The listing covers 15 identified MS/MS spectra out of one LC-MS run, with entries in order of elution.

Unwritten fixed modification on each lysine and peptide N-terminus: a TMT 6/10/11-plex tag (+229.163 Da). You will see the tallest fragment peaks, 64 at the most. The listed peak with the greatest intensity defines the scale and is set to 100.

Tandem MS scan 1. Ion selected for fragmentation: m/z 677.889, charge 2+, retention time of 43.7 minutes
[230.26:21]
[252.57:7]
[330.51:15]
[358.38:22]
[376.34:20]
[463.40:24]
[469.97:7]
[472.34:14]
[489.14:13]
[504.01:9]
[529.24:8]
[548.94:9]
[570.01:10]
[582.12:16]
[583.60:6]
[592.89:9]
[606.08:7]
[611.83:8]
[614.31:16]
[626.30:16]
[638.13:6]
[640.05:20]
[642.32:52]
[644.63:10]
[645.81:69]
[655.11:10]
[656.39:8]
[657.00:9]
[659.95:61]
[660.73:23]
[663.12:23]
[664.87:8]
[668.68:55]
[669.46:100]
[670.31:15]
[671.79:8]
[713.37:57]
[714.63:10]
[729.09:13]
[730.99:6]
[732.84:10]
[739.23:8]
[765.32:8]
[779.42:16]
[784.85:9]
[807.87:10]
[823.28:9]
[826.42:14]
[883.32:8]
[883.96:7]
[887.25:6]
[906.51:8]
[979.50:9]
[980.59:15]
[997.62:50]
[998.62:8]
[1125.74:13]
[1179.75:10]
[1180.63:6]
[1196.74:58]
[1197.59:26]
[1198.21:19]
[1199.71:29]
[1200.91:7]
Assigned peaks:
376.34 y1 +K
463.40 y2 +S
626.30 y3 +Y
713.37 y4 +S
826.42 y5 +I
883.32 y6 +G
997.62 y7 +N
358.38 b1 +Q
472.34 b2 +N
529.24 b3 +G
642.32 b4 +I
979.50 b7 +SYS
980.59 y7-NH3
668.68 precursor-H2O²⁺
998.62 y7 13C
Peptide call: QNGISYSK
Reliability: very strong
Lower-ranked matches: nothing close
Modified residues: only the fixed ones
Chemical formula: C54[13C]8H101N13[15N]2O18
Monoisotopic mass: 1353.7658 Da
Explained intensity: 31%
Bond coverage: 7 of 7
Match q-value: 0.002

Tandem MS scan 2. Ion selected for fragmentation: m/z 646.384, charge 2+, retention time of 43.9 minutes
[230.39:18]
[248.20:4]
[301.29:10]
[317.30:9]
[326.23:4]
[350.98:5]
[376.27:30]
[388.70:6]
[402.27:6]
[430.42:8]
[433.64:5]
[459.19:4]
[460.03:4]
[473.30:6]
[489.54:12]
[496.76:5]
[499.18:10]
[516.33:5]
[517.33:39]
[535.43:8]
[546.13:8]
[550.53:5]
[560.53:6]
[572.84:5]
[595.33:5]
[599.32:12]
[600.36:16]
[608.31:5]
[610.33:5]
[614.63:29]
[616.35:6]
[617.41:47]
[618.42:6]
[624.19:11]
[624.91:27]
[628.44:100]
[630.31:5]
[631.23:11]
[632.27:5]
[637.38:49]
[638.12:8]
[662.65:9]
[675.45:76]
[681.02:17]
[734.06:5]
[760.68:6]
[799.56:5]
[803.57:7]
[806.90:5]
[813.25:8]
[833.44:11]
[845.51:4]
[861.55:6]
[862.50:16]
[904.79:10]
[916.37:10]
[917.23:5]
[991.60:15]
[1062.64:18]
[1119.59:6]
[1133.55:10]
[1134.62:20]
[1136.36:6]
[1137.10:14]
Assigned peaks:
376.27 y1 +K
489.54 y2 +L
617.41 y3 +Q
833.44 y5 +TD
904.79 y6 +A
991.60 y7 +S
301.29 b1 +A
459.19 b3 +SA
560.53 b4 +T
675.45 b5 +D
803.57 b6 +Q
916.37 b7 +L
599.32 y3-H2O
600.36 y3-NH3
637.38 precursor-H2O²⁺
618.42 y3 13C
917.23 b7 13C
Peptide call: ASATDQLK
Reliability: very strong
Lower-ranked matches: nothing close
Modified residues: only the fixed ones
Chemical formula: C50[13C]8H100N12[15N]2O18
Monoisotopic mass: 1290.7549 Da
Explained intensity: 38%
Bond coverage: 7 of 7
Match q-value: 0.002

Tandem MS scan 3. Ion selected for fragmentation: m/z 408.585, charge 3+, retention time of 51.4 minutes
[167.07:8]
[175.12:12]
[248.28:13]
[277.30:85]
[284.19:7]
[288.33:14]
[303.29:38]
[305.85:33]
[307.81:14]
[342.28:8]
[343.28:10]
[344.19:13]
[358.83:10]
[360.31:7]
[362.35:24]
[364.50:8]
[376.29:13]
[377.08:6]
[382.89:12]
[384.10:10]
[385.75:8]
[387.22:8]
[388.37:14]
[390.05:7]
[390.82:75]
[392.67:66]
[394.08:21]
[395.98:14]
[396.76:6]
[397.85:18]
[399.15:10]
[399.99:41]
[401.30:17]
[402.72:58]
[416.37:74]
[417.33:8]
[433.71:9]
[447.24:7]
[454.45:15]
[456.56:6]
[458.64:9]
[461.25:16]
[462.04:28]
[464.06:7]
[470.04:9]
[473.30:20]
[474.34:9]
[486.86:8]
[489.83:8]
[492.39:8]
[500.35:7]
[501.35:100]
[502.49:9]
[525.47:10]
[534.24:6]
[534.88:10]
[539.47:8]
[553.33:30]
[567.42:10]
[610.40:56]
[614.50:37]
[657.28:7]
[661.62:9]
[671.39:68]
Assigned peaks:
175.12 y1 +R
303.29 y2 +Q
416.37 y3 +I
553.33 y4 +H
277.30 y4²⁺
610.40 y5 +G
305.85 y5²⁺
362.35 y6²⁺ +L
501.35 b3 +ATV
614.50 b4 +L
307.81 b4²⁺
671.39 b5 +G
525.47 b8²⁺ +HIQ
395.98 b6-H2O²⁺
402.72 precursor-H2O³⁺
417.33 y3 13C
502.49 b3 13C
Peptide call: ATVLGHIQR
Reliability: very strong
Lower-ranked matches: nothing close
Modified residues: only the fixed ones
Chemical formula: C51[13C]4H95N16[15N]O14
Monoisotopic mass: 1222.7349 Da
Explained intensity: 51%
Bond coverage: 6 of 8
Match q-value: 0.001

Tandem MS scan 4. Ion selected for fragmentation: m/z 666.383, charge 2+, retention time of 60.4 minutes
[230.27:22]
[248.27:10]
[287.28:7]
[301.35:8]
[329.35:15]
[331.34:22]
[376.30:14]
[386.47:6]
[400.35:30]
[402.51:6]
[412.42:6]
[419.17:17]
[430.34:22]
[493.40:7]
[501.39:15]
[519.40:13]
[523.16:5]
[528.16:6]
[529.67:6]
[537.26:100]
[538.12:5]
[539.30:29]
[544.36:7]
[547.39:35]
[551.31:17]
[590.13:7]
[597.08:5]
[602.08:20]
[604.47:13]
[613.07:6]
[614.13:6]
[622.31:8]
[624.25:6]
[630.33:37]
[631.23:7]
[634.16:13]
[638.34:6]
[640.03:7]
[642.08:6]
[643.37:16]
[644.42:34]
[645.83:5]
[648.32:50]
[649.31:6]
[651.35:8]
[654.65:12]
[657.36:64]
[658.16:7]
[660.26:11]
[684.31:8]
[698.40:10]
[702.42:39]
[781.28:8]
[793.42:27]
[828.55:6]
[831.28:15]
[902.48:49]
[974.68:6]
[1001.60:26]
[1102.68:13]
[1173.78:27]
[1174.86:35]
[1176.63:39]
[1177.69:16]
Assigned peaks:
376.30 y1 +K
539.30 y2 +Y
702.42 y3 +Y
902.48 y5 +AE
1001.60 y6 +V
331.34 b1 +T
430.34 b2 +V
501.39 b3 +A
630.33 b4 +E
793.42 b5 +Y
684.31 y3-H2O
412.42 b2-H2O
657.36 precursor-H2O²⁺
631.23 b4 13C
Peptide call: TVAEYYK
Reliability: very strong
Lower-ranked matches: nothing close
Modified residues: only the fixed ones
Chemical formula: C57[13C]8H100N10[15N]2O17
Monoisotopic mass: 1330.7538 Da
Explained intensity: 33%
Bond coverage: 6 of 6
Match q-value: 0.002

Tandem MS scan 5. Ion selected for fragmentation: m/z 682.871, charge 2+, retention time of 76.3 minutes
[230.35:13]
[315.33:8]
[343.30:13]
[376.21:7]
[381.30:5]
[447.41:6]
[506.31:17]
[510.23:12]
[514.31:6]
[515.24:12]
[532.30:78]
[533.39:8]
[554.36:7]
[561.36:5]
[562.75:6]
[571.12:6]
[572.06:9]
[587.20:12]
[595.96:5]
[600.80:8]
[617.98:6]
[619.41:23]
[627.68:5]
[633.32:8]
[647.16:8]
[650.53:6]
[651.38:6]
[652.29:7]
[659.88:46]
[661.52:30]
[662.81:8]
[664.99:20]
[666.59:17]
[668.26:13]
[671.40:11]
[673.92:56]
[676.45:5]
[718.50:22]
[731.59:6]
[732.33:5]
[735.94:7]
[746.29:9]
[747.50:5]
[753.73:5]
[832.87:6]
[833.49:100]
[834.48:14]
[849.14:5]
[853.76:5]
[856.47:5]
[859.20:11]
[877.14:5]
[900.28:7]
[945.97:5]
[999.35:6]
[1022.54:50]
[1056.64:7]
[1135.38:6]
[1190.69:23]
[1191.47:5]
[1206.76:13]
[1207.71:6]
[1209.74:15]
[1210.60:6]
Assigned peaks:
532.30 y4
746.29 y6 +VD
1022.54 y8 +YL
343.30 b1 +I
506.31 b2 +Y
619.41 b3 +L
718.50 b4 +V
833.49 b5 +D
1190.69 b8 +QND
514.31 y4-H2O
515.24 y4-NH3
673.92 precursor-H2O²⁺
533.39 y4 13C
834.48 b5 13C
Peptide call: IYLVDQNDR
Reliability: very strong
Lower-ranked matches: nothing close
Modified residues: only the fixed ones
Chemical formula: C57[13C]4H98N15[15N]O19
Monoisotopic mass: 1363.7299 Da
Explained intensity: 49%
Bond coverage: 6 of 8
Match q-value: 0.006

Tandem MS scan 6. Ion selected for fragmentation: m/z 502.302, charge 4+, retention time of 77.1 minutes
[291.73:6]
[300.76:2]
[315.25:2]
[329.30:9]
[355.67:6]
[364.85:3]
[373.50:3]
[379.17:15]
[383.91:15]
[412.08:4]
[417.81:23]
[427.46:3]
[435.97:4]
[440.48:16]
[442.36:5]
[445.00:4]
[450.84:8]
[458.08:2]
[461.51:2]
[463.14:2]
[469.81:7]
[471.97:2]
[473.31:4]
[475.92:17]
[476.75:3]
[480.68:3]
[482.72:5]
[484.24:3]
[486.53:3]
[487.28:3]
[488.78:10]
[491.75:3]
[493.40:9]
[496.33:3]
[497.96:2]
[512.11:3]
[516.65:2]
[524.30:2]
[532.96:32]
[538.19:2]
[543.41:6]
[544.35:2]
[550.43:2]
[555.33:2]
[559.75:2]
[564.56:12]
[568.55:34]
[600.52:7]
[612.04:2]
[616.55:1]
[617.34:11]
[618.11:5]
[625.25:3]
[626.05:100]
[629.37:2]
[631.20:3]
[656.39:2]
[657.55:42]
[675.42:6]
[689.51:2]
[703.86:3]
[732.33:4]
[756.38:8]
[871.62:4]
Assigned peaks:
473.31 y2 +PK
383.91 y4²⁺ +HR
440.48 y5²⁺ +L
475.92 y6²⁺ +A
532.96 y7²⁺ +N
568.55 y8²⁺ +A
626.05 y9²⁺ +D
417.81 y9³⁺
675.42 y10²⁺ +V
488.78 y12³⁺ +GG
329.30 b1 +V
442.36 b2 +L
543.41 b3 +T
600.52 b4 +G
657.55 b5 +G
756.38 b6 +V
871.62 b7 +D
564.56 b10²⁺ +ANA
689.51 b12²⁺ +LH
617.34 y9-H2O²⁺ or y9-NH3²⁺
544.35 b3 13C
Peptide call: VLTGGVDANALHRPK
Reliability: very strong
Lower-ranked matches: nothing close
Modified residues: only the fixed ones
Chemical formula: C83[13C]8H154N24[15N]2O24
Monoisotopic mass: 2005.1838 Da
Explained intensity: 71%
Bond coverage: 13 of 14
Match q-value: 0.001

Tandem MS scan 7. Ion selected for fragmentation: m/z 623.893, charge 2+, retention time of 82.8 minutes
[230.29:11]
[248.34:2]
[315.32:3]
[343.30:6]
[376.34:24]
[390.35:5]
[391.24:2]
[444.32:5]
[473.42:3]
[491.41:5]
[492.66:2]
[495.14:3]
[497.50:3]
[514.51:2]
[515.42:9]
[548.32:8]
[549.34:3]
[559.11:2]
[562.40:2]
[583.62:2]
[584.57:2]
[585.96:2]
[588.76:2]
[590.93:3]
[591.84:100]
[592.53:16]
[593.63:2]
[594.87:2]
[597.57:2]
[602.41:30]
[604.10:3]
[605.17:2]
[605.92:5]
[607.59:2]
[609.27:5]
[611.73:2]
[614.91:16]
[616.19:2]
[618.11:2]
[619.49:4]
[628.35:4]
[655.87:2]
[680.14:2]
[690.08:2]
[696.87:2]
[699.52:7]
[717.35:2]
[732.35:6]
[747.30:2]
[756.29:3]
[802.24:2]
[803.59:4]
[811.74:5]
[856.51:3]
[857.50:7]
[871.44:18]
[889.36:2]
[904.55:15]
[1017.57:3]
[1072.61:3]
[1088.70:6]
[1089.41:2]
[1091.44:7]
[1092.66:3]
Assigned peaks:
376.34 y1 +K
491.41 y2 +D
548.32 y3 +G
619.49 y4 +A
803.59 y6 +AL
904.55 y7 +T
343.30 b1 +I
444.32 b2 +T
515.42 b3 +A
699.52 b5 +LA
871.44 b7 +GD
473.42 y2-H2O
602.41 y4-NH3
497.50 b3-H2O
315.32 a1
614.91 precursor-H2O²⁺
549.34 y3 13C
Peptide call: ITALAGDK
Reliability: very strong
Lower-ranked matches: nothing close
Modified residues: only the fixed ones
Chemical formula: C50[13C]8H101N11[15N]2O16
Monoisotopic mass: 1245.7698 Da
Explained intensity: 38%
Bond coverage: 7 of 7
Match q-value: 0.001

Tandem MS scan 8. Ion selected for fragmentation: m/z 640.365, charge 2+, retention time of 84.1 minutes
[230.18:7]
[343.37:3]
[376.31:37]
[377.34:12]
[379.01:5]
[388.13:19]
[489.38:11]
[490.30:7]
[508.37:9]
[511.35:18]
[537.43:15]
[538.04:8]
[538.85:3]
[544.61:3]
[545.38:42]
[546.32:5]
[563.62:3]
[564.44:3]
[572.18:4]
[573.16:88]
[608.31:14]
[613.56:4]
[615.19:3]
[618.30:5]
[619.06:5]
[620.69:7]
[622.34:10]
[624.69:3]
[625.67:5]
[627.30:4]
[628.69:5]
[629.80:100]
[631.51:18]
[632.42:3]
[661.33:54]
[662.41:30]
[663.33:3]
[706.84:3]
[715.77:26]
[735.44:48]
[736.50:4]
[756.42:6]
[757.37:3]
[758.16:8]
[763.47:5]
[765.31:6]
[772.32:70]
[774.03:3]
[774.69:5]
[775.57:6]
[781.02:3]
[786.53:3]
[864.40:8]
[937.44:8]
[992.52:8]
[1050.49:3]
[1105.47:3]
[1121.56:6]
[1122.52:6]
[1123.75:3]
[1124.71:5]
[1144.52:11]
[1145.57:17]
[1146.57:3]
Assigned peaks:
735.44 y6
937.44 y8 +SD
343.37 b1 +L
545.38 b3 +SD
765.31 b5 +YG
864.40 b6 +V
992.52 b7 +Q
1105.47 b8 +L
631.51 precursor-H2O²⁺
546.32 b3 13C
736.50 y6 13C
Peptide call: LSDYGVQLR
Reliability: strong
Lower-ranked matches: nothing close
Modified residues: only the fixed ones
Chemical formula: C54[13C]4H95N14[15N]O17
Monoisotopic mass: 1278.7135 Da
Explained intensity: 18%
Bond coverage: 6 of 8
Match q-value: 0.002

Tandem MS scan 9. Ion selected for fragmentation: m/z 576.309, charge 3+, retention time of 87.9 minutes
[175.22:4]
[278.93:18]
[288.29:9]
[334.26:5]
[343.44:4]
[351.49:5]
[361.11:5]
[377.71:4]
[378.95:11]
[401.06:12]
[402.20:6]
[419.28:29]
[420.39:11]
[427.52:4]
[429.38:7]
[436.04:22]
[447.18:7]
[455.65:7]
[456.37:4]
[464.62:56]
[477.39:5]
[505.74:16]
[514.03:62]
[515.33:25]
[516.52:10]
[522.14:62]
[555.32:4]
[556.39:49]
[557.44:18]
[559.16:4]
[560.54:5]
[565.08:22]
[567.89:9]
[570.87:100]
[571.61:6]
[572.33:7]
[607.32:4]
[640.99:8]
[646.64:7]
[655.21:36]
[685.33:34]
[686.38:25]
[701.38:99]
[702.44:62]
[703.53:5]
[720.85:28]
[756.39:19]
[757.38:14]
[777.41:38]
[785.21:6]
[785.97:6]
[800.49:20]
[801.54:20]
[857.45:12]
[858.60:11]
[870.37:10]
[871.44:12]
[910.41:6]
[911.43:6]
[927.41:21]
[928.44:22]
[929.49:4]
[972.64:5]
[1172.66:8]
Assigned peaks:
175.22 y1 +R
288.29 y2 +L
419.28 y3 +M
556.39 y4 +H
278.93 y4²⁺
685.33 y5 +E
756.39 y6 +A
378.95 y6²⁺
870.37 y7 +N
436.04 y7²⁺
927.41 y8 +G
464.62 y8²⁺
514.03 y9²⁺ +V
515.33 b3 +ATL
572.33 b4 +G
701.38 b5 +E
800.49 b6 +V
857.45 b7 +G
429.38 b7²⁺
522.14 b9²⁺ +NA
655.21 b11²⁺ +EH
720.85 b12²⁺ +M
910.41 y8-NH3
477.39 b8-H2O²⁺
420.39 y3 13C
516.52 b3 13C
557.44 y4 13C
Peptide call: ATLGEVGNAEHMLR
Reliability: very strong
Lower-ranked matches: nothing close
Modified residues: only the fixed ones
Chemical formula: C70[13C]4H124N21[15N]O23S
Monoisotopic mass: 1725.9035 Da
Explained intensity: 58%
Bond coverage: 11 of 13
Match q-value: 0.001

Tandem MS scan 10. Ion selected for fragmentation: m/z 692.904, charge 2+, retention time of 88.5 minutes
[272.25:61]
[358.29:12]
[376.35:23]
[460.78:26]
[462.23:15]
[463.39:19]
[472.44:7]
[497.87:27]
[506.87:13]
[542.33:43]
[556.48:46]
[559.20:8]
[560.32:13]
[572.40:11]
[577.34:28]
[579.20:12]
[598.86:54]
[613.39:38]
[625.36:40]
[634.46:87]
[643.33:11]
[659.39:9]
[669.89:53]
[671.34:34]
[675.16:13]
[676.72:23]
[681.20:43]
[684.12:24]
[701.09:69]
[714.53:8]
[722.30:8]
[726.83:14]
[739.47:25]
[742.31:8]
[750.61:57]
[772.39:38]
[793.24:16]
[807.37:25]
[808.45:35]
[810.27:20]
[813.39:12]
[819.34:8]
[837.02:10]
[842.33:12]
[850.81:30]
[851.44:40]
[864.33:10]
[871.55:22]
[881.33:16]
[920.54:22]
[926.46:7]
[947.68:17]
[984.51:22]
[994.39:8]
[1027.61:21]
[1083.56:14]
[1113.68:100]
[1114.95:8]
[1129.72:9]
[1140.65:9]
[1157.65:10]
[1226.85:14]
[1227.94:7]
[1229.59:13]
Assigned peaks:
272.25 y2 +PR
613.39 y5 +VIE
742.31 y6 +E
813.39 y7 +A
926.46 y8 +L
1027.61 y9 +T
358.29 b1 +Q
572.40 b3 +TL
643.33 b4 +A
772.39 b5 +E
871.55 b6 +V
984.51 b7 +I
1113.68 b8 +E
625.36 b4-H2O
684.12 precursor-H2O²⁺
Peptide call: QTLAEVIEPR
Reliability: very strong
Lower-ranked matches: nothing close
Modified residues: only the fixed ones
Chemical formula: C58[13C]4H106N15[15N]O19
Monoisotopic mass: 1383.7925 Da
Explained intensity: 27%
Bond coverage: 8 of 9
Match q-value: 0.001

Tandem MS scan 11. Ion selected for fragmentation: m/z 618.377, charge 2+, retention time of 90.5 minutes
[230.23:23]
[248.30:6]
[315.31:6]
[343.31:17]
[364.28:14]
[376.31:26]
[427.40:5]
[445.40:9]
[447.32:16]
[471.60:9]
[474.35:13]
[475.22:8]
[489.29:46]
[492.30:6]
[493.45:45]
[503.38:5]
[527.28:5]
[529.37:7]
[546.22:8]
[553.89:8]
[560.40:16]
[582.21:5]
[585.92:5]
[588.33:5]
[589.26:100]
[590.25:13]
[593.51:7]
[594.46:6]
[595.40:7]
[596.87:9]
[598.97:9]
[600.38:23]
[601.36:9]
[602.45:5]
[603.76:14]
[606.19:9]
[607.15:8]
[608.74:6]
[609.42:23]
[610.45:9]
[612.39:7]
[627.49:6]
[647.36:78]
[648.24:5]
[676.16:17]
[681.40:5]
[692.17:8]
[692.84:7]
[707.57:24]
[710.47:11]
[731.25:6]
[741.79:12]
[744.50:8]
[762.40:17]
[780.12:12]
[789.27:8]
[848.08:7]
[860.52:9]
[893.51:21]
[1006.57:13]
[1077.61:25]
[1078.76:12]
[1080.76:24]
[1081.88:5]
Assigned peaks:
376.31 y1 +K
447.32 y2 +A
560.40 y3 +I
647.36 y4 +S
762.40 y5 +D
893.51 y6 +M
343.31 b1 +L
474.35 b2 +M
589.26 b3 +D
676.16 b4 +S
789.27 b5 +I
860.52 b6 +A
744.50 y5-H2O
315.31 a1
609.42 precursor-H2O²⁺
590.25 b3 13C
648.24 y4 13C
Peptide call: LMDSIAK
Reliability: very strong
Lower-ranked matches: nothing close
Modified residues: only the fixed ones
Chemical formula: C49[13C]8H100N10[15N]2O15S
Monoisotopic mass: 1234.7361 Da
Explained intensity: 43%
Bond coverage: 6 of 6
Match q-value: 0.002

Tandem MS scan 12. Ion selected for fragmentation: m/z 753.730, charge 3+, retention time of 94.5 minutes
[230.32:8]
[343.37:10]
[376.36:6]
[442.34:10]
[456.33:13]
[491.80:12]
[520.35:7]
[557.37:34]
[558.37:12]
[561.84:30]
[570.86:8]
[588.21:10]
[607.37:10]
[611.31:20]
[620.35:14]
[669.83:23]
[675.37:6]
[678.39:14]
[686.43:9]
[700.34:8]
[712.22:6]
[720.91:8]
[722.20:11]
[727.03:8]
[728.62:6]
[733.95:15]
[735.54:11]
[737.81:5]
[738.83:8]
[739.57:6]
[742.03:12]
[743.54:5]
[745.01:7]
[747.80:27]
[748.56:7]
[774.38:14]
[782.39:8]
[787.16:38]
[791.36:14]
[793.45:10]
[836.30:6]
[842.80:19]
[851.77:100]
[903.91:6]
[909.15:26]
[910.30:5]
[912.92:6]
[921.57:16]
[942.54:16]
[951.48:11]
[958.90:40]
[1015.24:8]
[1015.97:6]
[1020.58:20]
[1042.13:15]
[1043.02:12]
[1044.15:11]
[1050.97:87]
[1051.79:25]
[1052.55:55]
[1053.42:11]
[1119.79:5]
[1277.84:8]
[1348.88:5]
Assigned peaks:
678.39 y6
793.45 y7 +D
921.57 y8 +Q
1020.58 y9 +V
1119.79 y10 +V
1277.84 y12 +GT
1348.88 y13 +A
743.54 y14²⁺ +H
836.30 y16²⁺ +SV
588.21 b4
675.37 b5 +S
774.38 b6 +V
456.33 b7²⁺ +H
491.80 b8²⁺ +A
520.35 b9²⁺ +G
570.86 b10²⁺ +T
620.35 b11²⁺ +V
669.83 b12²⁺ +V
733.95 b13²⁺ +Q
791.36 b14²⁺ +D
912.92 b17²⁺ +GSV
561.84 b10-H2O²⁺
782.39 b14-H2O²⁺
903.91 b17-H2O²⁺
611.31 y11²⁺ or b11-H2O²⁺
747.80 precursor-H2O³⁺
Peptide call: GEGDSVHAGTVVQDGSVLFR
Reliability: strong
Lower-ranked matches: nothing close
Modified residues: only the fixed ones
Chemical formula: C94[13C]4H156N27[15N]O33
Monoisotopic mass: 2258.1494 Da
Explained intensity: 32%
Bond coverage: 12 of 19
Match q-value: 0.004

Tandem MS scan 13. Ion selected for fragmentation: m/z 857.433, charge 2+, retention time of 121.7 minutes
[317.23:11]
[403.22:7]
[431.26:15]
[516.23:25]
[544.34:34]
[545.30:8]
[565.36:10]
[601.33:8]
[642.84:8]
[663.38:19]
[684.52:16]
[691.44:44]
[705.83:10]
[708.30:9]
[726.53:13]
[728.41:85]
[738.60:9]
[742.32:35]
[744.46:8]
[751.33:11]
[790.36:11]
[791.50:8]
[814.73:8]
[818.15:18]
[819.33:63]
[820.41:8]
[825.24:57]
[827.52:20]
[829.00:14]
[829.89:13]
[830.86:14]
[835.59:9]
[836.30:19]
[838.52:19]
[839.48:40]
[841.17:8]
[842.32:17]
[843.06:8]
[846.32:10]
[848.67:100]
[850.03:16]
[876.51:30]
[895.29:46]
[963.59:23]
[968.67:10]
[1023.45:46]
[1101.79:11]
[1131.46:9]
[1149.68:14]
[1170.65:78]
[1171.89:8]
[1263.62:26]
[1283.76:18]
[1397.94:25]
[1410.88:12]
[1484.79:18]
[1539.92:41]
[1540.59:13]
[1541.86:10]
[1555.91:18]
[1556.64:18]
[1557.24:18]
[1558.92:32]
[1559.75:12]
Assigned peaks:
565.36 y4
751.33 y5 +W
838.52 y6 +S
895.29 y7 +G
1023.45 y8 +Q
1170.65 y9 +F
1283.76 y10 +L
1397.94 y11 +N
317.23 b1 +S
431.26 b2 +N
544.34 b3 +L
691.44 b4 +F
819.33 b5 +Q
876.51 b6 +G
963.59 b7 +S
1149.68 b8 +W
1263.62 b9 +N
1410.88 b10 +F
1539.92 b11 +E
403.22 a2
516.23 a3
663.38 a4
848.67 precursor-H2O²⁺
545.30 b3 13C
820.41 b5 13C
Peptide call: SNLFQGSWNFER
Reliability: very strong
Lower-ranked matches: nothing close
Modified residues: only the fixed ones
Chemical formula: C75[13C]4H113N20[15N]O22
Monoisotopic mass: 1712.8474 Da
Explained intensity: 52%
Bond coverage: 11 of 11
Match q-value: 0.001

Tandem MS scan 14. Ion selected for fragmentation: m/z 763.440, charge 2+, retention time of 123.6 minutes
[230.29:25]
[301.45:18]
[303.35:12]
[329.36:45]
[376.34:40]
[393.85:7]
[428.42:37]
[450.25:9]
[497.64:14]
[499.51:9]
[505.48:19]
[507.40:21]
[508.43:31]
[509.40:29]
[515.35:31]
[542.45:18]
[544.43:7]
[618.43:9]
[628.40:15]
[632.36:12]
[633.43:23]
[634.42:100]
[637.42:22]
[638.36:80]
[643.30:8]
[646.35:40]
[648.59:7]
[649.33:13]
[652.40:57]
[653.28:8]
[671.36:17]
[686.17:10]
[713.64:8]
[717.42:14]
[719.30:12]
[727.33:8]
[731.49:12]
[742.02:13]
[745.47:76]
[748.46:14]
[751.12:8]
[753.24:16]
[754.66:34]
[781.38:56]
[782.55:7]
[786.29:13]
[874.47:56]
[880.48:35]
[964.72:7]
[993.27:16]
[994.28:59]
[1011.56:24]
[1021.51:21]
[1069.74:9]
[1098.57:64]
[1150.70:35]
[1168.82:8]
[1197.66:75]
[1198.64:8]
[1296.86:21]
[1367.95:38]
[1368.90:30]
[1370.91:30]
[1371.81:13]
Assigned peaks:
376.34 y1 +K
505.48 y2 +E
652.40 y3 +F
781.38 y4 +E
880.48 y5 +V
1011.56 y6 +M
1098.57 y7 +S
1197.66 y8 +V
329.36 b1 +V
428.42 b2 +V
515.35 b3 +S
646.35 b4 +M
745.47 b5 +V
874.47 b6 +E
1021.51 b7 +F
1150.70 b8 +E
634.42 y3-H2O
628.40 b4-H2O
618.43 a4
754.66 precursor-H2O²⁺
653.28 y3 13C
782.55 y4 13C
1198.64 y8 13C
Peptide call: VVSMVEFEK
Reliability: very strong
Lower-ranked matches: nothing close
Modified residues: only the fixed ones
Chemical formula: C64[13C]8H118N12[15N]2O19S
Monoisotopic mass: 1524.8627 Da
Explained intensity: 55%
Bond coverage: 8 of 8
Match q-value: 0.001

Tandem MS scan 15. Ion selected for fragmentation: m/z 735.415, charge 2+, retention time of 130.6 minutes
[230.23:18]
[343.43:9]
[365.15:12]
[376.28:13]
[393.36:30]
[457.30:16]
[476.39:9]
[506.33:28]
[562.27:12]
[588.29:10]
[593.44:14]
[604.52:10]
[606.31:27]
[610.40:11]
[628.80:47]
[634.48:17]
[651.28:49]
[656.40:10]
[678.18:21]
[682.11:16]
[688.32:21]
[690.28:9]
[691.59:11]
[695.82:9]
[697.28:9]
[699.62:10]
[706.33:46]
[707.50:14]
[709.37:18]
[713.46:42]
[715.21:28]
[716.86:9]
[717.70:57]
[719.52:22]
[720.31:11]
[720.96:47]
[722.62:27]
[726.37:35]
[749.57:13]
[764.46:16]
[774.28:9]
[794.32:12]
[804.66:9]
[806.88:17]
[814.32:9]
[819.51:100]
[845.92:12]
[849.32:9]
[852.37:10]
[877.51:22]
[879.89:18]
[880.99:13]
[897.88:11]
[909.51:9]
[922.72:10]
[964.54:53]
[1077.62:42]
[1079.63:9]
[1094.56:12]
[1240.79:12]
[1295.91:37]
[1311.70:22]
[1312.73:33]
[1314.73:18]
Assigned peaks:
651.28 y5
764.46 y6 +L
877.51 y7 +L
964.54 y8 +S
1077.62 y9 +L
393.36 b1 +Y
506.33 b2 +L
593.44 b3 +S
706.33 b4 +L
819.51 b5 +L
1079.63 b7 +PY
1295.91 b9 +TD
726.37 precursor-H2O²⁺
707.50 b4 13C
Peptide call: YLSLLPYTDR
Reliability: very strong
Lower-ranked matches: nothing close
Modified residues: only the fixed ones
Chemical formula: C66[13C]4H109N14[15N]O19
Monoisotopic mass: 1468.8129 Da
Explained intensity: 37%
Bond coverage: 7 of 9
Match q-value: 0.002

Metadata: The sample was digested using trypsin. The mass spectrometer used was Orbitrap Fusion Lumos, with CID as the fragmentation method. MS2 resolution: low (0.5 m/z tolerance).